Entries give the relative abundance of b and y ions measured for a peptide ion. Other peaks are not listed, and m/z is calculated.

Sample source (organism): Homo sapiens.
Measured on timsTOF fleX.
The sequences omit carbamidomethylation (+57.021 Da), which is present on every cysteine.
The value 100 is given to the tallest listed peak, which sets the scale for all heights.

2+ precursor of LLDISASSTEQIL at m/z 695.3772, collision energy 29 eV
227.175 65 b2
245.186 87 y2
342.202 28 b3
455.286 39 b4
542.318 15 b5
613.356 70 b6
690.367 24 y6
700.388 100 b7
777.399 42 y7
888.467 25 b9
935.468 37 y9
1017.510 34 b10
1145.568 36 b11

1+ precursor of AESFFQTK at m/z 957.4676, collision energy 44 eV
376.219 56 y3
523.287 100 y4
582.256 27 b5
670.356 60 y5
757.388 43 y6
811.362 71 b7

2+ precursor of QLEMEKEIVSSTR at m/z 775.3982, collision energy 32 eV
371.193 60 b3
549.299 64 y5
662.383 43 y6
791.426 100 y7
919.521 38 y8
1308.646 70 y11

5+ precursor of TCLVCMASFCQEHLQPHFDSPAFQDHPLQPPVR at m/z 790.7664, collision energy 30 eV
262.086 44 b2
375.170 57 b3
403.748 100 y7++
468.293 39 y4
474.238 35 b4
634.269 29 b5
794.915 75 y14++
806.488 55 y7
836.346 24 b7
943.547 14 y8

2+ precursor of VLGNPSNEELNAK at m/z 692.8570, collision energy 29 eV
213.160 10 b2
218.150 4 y2
270.181 16 b3
332.193 27 y3
384.224 47 b4
445.277 30 y4
481.277 12 b5
568.309 4 b6
574.320 14 y5
682.352 5 b7
703.362 23 y6
811.394 9 b8
817.405 11 y7
904.437 33 y8
940.437 15 b9
1001.490 100 y9
1053.521 10 b10
1115.533 16 y10
1167.564 7 b11
1172.554 37 y11
1238.601 8 b12
1285.638 17 y12

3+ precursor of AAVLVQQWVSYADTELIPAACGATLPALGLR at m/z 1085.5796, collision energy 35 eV
454.302 31 b5
529.346 37 y5
582.361 46 b6
600.332 49 y12++
626.398 45 y6
684.377 100 y14++
710.420 44 b7
739.482 43 y7
840.530 38 y8
896.499 36 b8
911.567 48 y9
912.506 54 y18++
968.589 43 y10
995.567 34 b9
1128.619 37 y11
1130.586 44 y22++
1199.656 34 y12
1245.663 32 b11
1273.160 42 y24++
1367.746 21 y14

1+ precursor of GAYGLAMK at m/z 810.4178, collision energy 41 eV
349.151 50 b4
349.190 33 y3
462.235 58 b5
462.274 45 y4
519.296 22 y5
533.272 100 b6
664.312 9 b7
682.359 63 y6
753.396 18 y7

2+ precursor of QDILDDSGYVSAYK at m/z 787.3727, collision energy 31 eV
244.093 95 b2
310.176 79 y2
357.177 98 b3
468.245 100 y4
470.261 24 b4
567.314 61 y5
700.315 77 b6
730.377 52 y6
787.347 73 b7
787.398 72 y7
844.368 65 b8
874.430 34 y8
989.457 8 y9
1104.484 46 y10
1106.500 10 b10
1217.568 10 y11

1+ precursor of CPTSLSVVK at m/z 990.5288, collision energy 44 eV
446.170 72 b4
632.398 78 y6
646.286 48 b6
745.355 100 b7
844.423 84 b8

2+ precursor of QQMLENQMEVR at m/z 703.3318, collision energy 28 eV
257.124 49 b2
274.187 59 y2
388.165 36 b3
403.230 66 y3
501.249 50 b4
534.270 100 y4
630.292 37 b5
662.329 50 y5
776.372 97 y6
872.393 35 b7
905.415 52 y7
1018.499 37 y8
1149.539 39 y9

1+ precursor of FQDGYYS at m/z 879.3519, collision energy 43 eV
276.134 90 b2
391.161 77 b3
432.177 70 y3
448.183 80 b4
489.198 63 y4
604.225 100 y5
611.246 59 b5
732.284 66 y6
774.309 73 b6

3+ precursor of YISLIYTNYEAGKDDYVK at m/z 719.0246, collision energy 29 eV
277.155 17 b2
364.187 21 b3
409.245 26 y3
477.271 26 b4
524.271 15 y4
590.355 8 b5
594.283 27 y10++
651.304 20 y11++
701.828 22 y12++
753.418 13 b6
767.393 23 y6
783.360 35 y13++
824.415 18 y7
839.902 24 y14++
895.452 13 y8
896.444 18 y15++
939.960 100 y16++
955.446 12 b16++
996.502 24 y17++
1024.495 15 y9
1301.601 16 y11
1565.712 14 y13